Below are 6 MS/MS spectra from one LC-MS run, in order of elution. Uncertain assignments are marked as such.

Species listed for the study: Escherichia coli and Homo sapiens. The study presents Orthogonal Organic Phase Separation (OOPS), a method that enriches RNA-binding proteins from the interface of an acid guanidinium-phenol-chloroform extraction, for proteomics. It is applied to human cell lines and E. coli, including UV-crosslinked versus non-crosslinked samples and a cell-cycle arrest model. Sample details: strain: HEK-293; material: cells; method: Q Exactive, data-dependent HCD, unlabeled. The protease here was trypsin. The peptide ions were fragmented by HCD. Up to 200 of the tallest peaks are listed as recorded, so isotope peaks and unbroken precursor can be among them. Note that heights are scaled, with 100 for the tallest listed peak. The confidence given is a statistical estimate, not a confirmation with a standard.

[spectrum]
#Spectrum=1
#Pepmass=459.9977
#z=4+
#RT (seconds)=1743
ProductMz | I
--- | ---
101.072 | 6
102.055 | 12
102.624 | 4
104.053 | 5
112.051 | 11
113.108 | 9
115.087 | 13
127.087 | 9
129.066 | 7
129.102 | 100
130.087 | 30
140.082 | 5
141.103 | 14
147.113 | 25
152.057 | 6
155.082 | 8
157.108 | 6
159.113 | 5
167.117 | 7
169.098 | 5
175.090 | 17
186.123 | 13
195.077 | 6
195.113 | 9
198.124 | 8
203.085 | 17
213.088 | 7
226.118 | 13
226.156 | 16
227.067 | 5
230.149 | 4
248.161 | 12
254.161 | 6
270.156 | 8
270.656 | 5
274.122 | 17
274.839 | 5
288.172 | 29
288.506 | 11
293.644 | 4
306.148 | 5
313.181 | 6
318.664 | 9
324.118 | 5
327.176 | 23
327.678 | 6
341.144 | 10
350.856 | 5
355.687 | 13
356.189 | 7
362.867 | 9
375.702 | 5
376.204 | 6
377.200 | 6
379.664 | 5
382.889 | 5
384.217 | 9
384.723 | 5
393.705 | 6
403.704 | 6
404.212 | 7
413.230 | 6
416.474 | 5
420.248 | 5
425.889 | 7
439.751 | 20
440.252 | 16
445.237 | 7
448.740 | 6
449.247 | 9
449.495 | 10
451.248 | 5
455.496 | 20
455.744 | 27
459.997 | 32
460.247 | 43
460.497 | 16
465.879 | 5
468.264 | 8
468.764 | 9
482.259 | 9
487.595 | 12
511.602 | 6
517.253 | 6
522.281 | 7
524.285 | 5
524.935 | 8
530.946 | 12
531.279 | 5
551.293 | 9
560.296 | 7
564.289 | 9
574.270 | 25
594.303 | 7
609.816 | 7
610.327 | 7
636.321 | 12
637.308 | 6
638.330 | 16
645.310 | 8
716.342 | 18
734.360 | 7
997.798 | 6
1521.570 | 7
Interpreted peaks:
ion	m/z
imm Q	101.072
imm E	102.055
y(1)-H2O	129.102
y(1)-NH3	130.087
y(1)	147.113
b(2) 2+	157.108
y(2)-H2O	230.149
y(2)	248.161
b(4) 2+	270.156
b(4) 2+ iso1	270.656
b(5)-NH3 2+	318.664
b(5) 2+	327.176
b(5) 2+ iso1	327.678
int. PEN	341.144
b(6) 2+	375.702
y(3)	377.200
b(11) 3+	425.889
b(7) 2+	439.751
b(7) 2+ iso1	440.252
prec-H2O 4+	455.496
prec-NH3 4+	455.744
prec 4+	459.997
prec 4+ iso1	460.247
prec 4+ iso2	460.497
b(12) 3+	487.595
b(4)-NH3	522.281
b(14) 3+	564.289
b(10) 2+	609.816
b(5)-NH3	636.321
b(11) 2+	638.330
y(6)-H2O	716.342
y(6)	734.360
Ranked matches:
#1 RRPENPKPQDGK[Carbamidomethyl]ETK - 60%
#2 RRPENPKPQD[Carbamidomethyl]GKETK - 5%

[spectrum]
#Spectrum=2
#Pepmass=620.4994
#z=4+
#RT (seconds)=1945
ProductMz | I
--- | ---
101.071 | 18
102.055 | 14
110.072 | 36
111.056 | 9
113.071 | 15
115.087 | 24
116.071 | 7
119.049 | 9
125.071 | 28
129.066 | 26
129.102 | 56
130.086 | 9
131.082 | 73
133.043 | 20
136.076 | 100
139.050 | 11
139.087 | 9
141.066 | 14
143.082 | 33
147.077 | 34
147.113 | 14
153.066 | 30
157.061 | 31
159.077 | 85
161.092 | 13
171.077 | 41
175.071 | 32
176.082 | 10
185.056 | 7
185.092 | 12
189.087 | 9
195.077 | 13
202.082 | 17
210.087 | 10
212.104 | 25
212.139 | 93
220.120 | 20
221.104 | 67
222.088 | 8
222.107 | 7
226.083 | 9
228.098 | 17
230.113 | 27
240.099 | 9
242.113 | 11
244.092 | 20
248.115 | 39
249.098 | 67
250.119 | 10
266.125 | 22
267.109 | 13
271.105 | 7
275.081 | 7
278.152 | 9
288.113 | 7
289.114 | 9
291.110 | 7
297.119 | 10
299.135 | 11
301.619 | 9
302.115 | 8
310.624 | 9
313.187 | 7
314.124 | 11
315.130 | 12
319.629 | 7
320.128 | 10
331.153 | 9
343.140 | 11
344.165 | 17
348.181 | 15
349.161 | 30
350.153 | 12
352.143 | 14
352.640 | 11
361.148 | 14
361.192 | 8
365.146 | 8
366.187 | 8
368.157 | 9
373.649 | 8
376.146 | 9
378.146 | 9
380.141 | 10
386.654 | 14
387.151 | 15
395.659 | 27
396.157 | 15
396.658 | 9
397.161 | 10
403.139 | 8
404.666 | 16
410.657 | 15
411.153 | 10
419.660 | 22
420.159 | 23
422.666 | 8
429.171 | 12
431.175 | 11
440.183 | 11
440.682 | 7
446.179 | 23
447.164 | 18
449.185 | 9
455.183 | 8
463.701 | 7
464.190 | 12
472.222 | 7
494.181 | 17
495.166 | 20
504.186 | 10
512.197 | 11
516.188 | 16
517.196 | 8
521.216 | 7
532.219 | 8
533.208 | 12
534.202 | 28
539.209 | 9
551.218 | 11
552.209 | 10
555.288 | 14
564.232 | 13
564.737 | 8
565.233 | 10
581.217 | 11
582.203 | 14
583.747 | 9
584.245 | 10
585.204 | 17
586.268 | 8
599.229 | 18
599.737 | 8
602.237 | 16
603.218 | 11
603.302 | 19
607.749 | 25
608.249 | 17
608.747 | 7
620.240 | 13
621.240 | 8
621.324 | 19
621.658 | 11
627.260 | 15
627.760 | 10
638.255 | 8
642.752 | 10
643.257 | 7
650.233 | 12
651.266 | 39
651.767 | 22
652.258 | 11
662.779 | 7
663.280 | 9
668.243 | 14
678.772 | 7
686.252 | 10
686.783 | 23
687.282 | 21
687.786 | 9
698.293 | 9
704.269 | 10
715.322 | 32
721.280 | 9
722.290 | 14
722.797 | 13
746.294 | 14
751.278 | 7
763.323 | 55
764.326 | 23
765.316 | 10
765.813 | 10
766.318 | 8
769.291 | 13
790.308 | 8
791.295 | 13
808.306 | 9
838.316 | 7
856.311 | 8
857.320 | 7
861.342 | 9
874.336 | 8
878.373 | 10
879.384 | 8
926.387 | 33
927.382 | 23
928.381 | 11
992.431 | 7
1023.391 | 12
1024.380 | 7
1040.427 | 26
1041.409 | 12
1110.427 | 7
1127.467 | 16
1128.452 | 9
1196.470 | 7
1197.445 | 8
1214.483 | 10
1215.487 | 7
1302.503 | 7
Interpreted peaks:
ion	m/z
a(2)	101.071
imm E	102.055
b(2)-H2O	111.056
b(2)	129.066
a(3)	230.113
b(3)-H2O	240.099
y(6)-H2O 2+	373.649
y(10)-NH3 2+	533.208
y(11) 2+	599.229
y(12) 2+	642.752
y(12) 2+ iso1	643.257
y(13) 2+	686.252
y(6)-H2O	746.294
b(9)-NH3	874.336
b(21) 2+	1023.391
y(11)	1197.445
Ranked matches:
#1 GAESSRSSEESSSDSGSSDSEEER selected as M+1 - 30%

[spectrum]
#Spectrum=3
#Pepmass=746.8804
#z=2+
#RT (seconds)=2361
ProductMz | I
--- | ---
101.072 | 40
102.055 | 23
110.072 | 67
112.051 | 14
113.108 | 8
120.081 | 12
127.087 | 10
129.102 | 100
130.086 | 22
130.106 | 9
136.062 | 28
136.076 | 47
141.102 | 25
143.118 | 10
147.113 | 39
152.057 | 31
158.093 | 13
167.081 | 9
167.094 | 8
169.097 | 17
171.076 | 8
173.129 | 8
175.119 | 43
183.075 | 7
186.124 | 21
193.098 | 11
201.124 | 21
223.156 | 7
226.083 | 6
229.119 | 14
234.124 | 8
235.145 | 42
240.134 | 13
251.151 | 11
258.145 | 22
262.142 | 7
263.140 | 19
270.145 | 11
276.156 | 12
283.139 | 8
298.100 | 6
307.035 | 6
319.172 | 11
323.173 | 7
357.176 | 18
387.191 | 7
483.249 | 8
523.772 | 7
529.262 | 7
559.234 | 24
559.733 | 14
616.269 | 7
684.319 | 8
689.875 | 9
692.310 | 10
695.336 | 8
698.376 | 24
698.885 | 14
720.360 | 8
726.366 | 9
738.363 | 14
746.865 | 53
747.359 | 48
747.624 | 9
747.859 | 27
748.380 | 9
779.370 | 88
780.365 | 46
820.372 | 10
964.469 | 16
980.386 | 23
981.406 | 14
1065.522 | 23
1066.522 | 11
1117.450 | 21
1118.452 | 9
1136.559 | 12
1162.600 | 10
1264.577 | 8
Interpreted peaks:
ion	m/z
imm Q	101.072
imm E	102.055
imm F	120.081
y(1)-NH3	158.093
y(1)	175.119
a(2)	201.124
b(2)	229.119
y(3)	319.172
b(3)	357.176
b(5)	529.262
prec-NH3 2+	738.363
y(7)	779.370
y(8)	964.469
y(9)	1065.522
y(9) iso1	1066.522
y(10)	1136.559
Ranked matches:
#1 VEQATK[Carbamidomethyl]PSFESGR - 75%

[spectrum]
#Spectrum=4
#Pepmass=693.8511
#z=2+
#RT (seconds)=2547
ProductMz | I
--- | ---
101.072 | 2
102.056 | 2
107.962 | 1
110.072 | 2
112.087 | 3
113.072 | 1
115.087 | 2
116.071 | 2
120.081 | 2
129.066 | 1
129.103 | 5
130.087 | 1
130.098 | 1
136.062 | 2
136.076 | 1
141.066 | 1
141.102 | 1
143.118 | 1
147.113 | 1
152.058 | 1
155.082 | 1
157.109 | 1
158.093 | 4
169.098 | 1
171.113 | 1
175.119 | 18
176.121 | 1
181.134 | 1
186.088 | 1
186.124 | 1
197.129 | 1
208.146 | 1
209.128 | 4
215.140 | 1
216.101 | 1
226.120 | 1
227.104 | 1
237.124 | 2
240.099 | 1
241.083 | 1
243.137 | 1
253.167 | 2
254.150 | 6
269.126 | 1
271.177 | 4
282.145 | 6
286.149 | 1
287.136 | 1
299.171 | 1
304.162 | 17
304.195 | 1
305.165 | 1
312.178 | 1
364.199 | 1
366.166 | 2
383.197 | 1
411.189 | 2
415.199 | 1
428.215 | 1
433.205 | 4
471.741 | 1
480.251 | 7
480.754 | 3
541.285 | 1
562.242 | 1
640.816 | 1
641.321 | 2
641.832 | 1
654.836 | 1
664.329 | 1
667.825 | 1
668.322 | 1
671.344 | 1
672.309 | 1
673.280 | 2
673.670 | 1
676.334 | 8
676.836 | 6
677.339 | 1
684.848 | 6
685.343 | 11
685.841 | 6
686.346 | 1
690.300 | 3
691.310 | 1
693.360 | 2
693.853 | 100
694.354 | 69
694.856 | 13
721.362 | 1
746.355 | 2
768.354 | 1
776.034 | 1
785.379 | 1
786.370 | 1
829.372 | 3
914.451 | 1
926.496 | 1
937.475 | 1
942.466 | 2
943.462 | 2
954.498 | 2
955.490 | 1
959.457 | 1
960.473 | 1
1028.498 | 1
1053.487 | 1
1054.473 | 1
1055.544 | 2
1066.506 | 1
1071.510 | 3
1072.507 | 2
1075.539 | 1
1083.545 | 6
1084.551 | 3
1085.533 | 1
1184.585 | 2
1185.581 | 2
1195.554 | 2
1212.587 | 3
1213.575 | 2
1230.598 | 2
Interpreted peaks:
ion	m/z
imm Q	101.072
imm E	102.056
imm R-NH3	112.087
y(1)-H2O	157.109
a(1)	158.093
y(1)	175.119
y(1) iso1	176.121
b(1)	186.088
int. LE-CO	215.140
int. LE	243.137
a(2)	271.177
b(2)-NH3	282.145
y(2)-H2O	286.149
y(2)-NH3	287.136
b(2)	299.171
y(2)	304.162
y(2) iso1	305.165
b(3)-NH3	411.189
y(3)-H2O	415.199
b(3)	428.215
y(3)	433.205
y(7)-NH3 2+	471.741
y(7) 2+	480.251
y(7) 2+ iso1	480.754
y(4)	562.242
y(5)-NH3	673.280
prec-H2O 2+	684.848
prec-NH3 2+	685.343
prec-NH3 2+ iso1	685.841
prec-NH3 2+ iso2	686.346
y(5)	690.300
prec 2+	693.853
prec 2+ iso1	694.354
prec 2+ iso2	694.856
y(6)-NH3	829.372
b(7)-NH3	937.475
y(7)-NH3	942.466
y(7)-NH3 iso1	943.462
b(7)	954.498
a(8)	1055.544
b(8)-NH3	1066.506
y(8)-NH3	1071.510
y(8)-NH3 iso1	1072.507
b(8)	1083.545
b(8) iso1	1084.551
y(9)-NH3	1184.585
y(9)-NH3 iso1	1185.581
b(9)-NH3	1195.554
b(9)	1212.587
Ranked matches:
#1 [Carbamidomethyl]-QLELRQEEER - 55%

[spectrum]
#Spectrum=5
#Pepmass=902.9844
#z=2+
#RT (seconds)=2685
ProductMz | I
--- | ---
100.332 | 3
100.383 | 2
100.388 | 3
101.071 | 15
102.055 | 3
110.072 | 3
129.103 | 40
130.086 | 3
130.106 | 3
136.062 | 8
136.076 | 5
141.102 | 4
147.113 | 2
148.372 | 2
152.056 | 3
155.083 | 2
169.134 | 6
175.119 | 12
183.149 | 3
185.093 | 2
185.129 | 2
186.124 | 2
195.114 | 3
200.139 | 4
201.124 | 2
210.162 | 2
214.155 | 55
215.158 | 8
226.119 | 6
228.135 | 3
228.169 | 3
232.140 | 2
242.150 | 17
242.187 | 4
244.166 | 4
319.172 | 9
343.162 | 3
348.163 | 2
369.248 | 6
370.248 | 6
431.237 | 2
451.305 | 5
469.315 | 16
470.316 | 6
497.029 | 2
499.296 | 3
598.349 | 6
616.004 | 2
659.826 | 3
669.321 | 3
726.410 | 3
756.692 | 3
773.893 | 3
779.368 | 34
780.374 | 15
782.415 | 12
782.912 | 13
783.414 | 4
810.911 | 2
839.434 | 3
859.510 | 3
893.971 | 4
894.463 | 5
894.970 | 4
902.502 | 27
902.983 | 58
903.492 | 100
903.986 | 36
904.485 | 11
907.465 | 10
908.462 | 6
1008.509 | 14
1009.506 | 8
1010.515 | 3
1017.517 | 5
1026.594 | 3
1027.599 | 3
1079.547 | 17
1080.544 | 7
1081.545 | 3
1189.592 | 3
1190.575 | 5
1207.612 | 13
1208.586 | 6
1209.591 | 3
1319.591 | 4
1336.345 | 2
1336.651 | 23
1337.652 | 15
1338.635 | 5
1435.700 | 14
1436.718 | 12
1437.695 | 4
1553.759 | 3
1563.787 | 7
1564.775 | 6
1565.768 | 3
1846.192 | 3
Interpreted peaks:
ion	m/z
a(1)	101.071
imm E	102.055
y(1)	175.119
int. PS	185.093
a(2)	214.155
a(2) iso1	215.158
int. KV	228.169
y(2)	232.140
b(2)	242.150
int. IK	242.187
y(3)	319.172
b(3)	370.248
b(4)-H2O	451.305
b(4)	469.315
b(4) iso1	470.316
b(5)	598.349
y(12)-H2O 2+	659.826
b(6)	726.410
y(14)-NH3 2+	773.893
y(7)	779.368
y(7) iso1	780.374
y(14) 2+	782.415
y(14) 2+ iso1	782.912
y(14) 2+ iso2	783.414
prec-H2O 2+	893.971
prec-NH3 2+	894.463
prec-NH3 2+ iso1	894.970
prec 2+	902.983
prec 2+ iso1	903.492
prec 2+ iso2	903.986
prec 2+ iso3	904.485
y(8)	907.465
y(8) iso1	908.462
y(9)	1008.509
y(9) iso1	1009.506
y(9) iso2	1010.515
b(9)	1026.594
b(9) iso1	1027.599
y(10)	1079.547
y(10) iso1	1080.544
y(10) iso2	1081.545
y(11)-H2O	1189.592
y(11)-NH3	1190.575
y(11)	1207.612
y(12)	1336.651
y(12) iso1	1337.652
y(13)	1435.700
y(14)	1563.787
Ranked matches:
#1 [Carbamidomethyl]-AIKVEQATKPSFESGR - 65%

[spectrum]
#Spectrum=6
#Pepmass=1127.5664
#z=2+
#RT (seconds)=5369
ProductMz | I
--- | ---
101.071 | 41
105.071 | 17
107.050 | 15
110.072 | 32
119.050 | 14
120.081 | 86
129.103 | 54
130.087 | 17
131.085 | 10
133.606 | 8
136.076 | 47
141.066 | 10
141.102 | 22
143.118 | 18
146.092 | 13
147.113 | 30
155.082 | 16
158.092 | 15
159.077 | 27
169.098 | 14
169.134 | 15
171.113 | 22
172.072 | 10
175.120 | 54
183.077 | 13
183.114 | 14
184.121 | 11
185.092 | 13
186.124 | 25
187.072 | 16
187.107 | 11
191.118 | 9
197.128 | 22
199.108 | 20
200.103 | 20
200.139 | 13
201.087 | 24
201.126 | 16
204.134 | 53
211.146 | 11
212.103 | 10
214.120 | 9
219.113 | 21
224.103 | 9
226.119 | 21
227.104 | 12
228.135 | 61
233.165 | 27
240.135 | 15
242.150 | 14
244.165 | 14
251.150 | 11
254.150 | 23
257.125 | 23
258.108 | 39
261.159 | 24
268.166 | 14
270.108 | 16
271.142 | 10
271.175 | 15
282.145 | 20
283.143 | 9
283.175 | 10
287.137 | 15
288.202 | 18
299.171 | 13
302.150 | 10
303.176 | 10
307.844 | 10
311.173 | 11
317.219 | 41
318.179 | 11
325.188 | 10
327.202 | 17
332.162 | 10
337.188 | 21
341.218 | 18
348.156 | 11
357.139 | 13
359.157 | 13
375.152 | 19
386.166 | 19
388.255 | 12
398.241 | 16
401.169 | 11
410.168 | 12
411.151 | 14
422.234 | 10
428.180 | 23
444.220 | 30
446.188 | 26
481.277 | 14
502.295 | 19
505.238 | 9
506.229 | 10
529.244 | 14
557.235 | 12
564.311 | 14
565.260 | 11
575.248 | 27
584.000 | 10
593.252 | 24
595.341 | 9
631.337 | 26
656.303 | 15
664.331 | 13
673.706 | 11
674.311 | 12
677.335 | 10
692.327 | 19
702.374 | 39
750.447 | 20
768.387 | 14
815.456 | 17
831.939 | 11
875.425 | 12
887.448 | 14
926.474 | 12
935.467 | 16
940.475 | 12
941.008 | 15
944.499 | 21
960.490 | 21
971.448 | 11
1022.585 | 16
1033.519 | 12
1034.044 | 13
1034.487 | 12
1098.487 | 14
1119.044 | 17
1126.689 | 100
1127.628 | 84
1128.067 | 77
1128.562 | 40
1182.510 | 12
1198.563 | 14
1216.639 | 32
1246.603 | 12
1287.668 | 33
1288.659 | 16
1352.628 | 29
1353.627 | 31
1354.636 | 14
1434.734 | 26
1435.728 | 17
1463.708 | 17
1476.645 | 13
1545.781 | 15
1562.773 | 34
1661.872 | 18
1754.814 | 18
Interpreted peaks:
ion	m/z
imm Q	101.071
imm F	120.081
y(1)-H2O	129.103
y(1)-NH3	130.087
y(1)	147.113
y(2)-H2O	186.124
y(2)-NH3	187.107
y(2)	204.134
int. ALG	242.150
int. GEA	258.108
int. NAL	299.171
y(3)	317.219
int. AFV	318.179
int. EAF	348.156
b(4)-H2O	357.139
int. TGEA	359.157
b(4)	375.152
int. AENA	386.166
y(4)	388.255
b(5)-H2O	428.180
b(5)	446.188
y(5)	502.295
a(6)	565.260
b(6)-H2O	575.248
b(6)	593.252
y(6)	631.337
b(7)-H2O	674.311
b(7)	692.327
y(7)	702.374
b(14)-NH3 2+	768.387
y(8)	815.456
y(9)-H2O	926.474
y(17) 2+	940.475
y(9)	944.499
y(19) 2+	1033.519
prec-NH3 2+	1119.044
y(11)	1216.639
y(12)	1287.668
y(13)	1434.734
y(13) iso1	1435.728
y(14)-NH3	1545.781
y(15)	1661.872
Ranked matches:
#1 STGEAFVQFASK[Carbamidomethyl]EIAENALGK - 70%